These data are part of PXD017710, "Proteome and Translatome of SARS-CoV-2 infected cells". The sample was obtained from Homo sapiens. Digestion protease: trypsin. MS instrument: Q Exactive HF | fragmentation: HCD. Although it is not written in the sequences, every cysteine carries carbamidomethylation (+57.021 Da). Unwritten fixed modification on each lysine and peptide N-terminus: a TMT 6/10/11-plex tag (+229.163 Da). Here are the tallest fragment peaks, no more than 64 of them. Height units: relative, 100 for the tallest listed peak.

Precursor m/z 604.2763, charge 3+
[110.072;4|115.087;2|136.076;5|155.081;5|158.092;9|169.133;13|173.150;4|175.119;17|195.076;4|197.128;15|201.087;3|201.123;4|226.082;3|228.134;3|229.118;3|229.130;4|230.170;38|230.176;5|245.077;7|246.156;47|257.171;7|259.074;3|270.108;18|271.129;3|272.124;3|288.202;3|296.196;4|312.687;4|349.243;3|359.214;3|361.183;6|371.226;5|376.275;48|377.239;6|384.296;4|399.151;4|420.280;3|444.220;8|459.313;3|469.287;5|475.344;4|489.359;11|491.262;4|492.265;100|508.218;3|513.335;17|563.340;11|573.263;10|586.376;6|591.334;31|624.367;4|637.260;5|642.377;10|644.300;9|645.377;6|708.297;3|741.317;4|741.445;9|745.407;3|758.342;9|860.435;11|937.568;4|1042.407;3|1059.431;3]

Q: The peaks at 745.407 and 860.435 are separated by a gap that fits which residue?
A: Spacing 115.028 -> aspartate (D), residue mass 115.027.

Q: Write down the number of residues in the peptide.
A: Residue count: 14.

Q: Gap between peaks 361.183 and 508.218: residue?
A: The spacing of 147.035 matches methionine (M) with oxidation, whose residue mass is 147.035.

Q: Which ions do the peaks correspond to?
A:
175.119 y1
246.156 y2
361.183 y3
508.218 y4
637.260 y5
708.297 y6
377.239 b1
492.265 b2
591.334 b3
745.407 b5
860.435 b6
158.092 y1-NH3
229.130 y2-NH3
444.220 y4-CH4SO
573.263 y5-CH4SO
644.300 y6-CH4SO
758.342 y7-CH4SO
1059.431 y10-CH4SO
349.243 a1
563.340 a3
155.081 int PG
169.133 int VP-CO
197.128 int VP
201.087 int AE
245.077 int DE
270.108 int PGD
399.151 int PGDE
230.170 whole tag

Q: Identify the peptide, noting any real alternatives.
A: FDVPGDENAEM(+15.99)DAR (confidence 0.99)

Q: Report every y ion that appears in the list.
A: y1, y2, y3, y4, y5 and y6.

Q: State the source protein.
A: Ras GTPase-activating-like protein IQGAP1 (IQGAP1, P46940), residues 1369 to 1382.

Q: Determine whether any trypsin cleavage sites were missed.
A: Zero missed sites.

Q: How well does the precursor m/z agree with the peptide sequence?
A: The calculated m/z is 604.2754, so the error is +1.6 ppm.